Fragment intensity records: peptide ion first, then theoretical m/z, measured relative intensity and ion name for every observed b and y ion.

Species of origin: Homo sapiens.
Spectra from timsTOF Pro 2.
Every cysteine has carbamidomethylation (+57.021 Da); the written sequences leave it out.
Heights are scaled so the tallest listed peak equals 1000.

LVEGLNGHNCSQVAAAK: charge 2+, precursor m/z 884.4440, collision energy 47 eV
> 399.224   580 = b4+
> 934.474   1000 = b9+
> 1142.537   878 = y11+
> 1256.580   430 = y12+
> 1479.701   776 = b14+

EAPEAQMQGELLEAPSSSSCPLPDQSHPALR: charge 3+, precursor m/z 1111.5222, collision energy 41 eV
> 298.140   679 = b3+
> 510.765   600 = y9++
> 615.833   1000 = y11++
> 757.319   333 = b7+
> 885.377   606 = b8+
> 1018.479   479 = y19++
> 1020.522   291 = y9+
> 1184.525   479 = b11+
> 1288.624   436 = y24++

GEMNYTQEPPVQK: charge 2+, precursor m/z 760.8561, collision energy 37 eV
> 471.293   656 = y4+
> 568.345   857 = y5+
> 595.218   571 = b5+
> 697.388   331 = y6+
> 825.446   461 = y7+
> 926.494   1000 = y8+
> 953.367   506 = b8+
> 1089.557   500 = y9+

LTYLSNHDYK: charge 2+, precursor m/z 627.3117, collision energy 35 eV
> 310.176   461 = y2+
> 676.305   506 = y5+
> 763.337   1000 = y6+
> 876.421   376 = y7+
> 1039.484   635 = y8+
> 1140.532   326 = y9+

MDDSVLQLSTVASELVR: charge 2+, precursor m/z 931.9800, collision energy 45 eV
> 362.102   294 = b3+
> 387.271   237 = y3+
> 449.134   283 = b4+
> 516.314   386 = y4+
> 548.202   417 = b5+
> 603.346   397 = y5+
> 661.286   517 = b6+
> 674.383   406 = y6+
> 773.452   460 = y7+
> 789.345   340 = b7+
> 874.499   140 = y8+
> 902.429   386 = b8+
> 961.531   1000 = y9+
> 989.461   129 = b9+
> 1074.615   763 = y10+
> 1189.577   134 = b11+
> 1202.674   383 = y11+
> 1315.758   211 = y12+
> 1414.826   120 = y13+

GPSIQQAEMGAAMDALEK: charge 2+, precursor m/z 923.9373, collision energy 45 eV
> 242.114   861 = b3+
> 355.198   517 = b4+
> 389.239   682 = y3+
> 460.277   1000 = y4+
> 483.256   675 = b5+
> 575.304   391 = y5+
> 611.315   636 = b6+
> 682.352   695 = b7+
> 706.344   781 = y6+
> 777.381   589 = y7+
> 811.394   510 = b8+
> 848.418   497 = y8+
> 905.440   464 = y9+
> 942.435   609 = b9+
> 1036.480   861 = y10+
> 1070.494   483 = b11+
> 1141.531   589 = b12+
> 1165.523   537 = y11+
> 1236.560   457 = y12+
> 1364.618   424 = y13+

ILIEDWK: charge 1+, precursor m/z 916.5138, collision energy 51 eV
> 227.175   923 = b2+
> 333.192   663 = y2+
> 340.259   611 = b3+
> 448.219   624 = y3+
> 577.262   841 = y4+
> 584.329   1000 = b5+
> 690.346   796 = y5+
> 803.430   255 = y6+

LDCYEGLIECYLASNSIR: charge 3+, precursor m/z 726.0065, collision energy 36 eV
> 489.278   119 = y4+
> 576.310   456 = y5+
> 647.347   1000 = y6+
> 760.431   752 = y7+
> 851.360   491 = b7+
> 923.495   270 = y8+
> 964.444   310 = b8+
> 1083.525   181 = y9+
> 1093.487   310 = b9+
> 1212.568   341 = y10+
> 1416.581   150 = b11+

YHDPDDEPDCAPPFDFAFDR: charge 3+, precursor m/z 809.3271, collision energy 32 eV
> 301.130   223 = b2+
> 437.214   363 = y3+
> 485.183   395 = b8++
> 508.251   472 = y4+
> 542.696   531 = b9++
> 556.264   1000 = y9++
> 622.712   408 = b10++
> 655.320   188 = y5+
> 658.230   421 = b11++
> 706.757   498 = b12++
> 743.263   459 = b6+
> 770.347   210 = y6+
> 872.306   252 = b7+
> 917.415   197 = y7+
> 1014.468   32 = y8+
> 1084.385   265 = b9+
> 1111.521   372 = y9+
> 1182.558   181 = y10+
> 1244.416   236 = b10+
> 1315.453   350 = b11+
> 1342.589   356 = y11+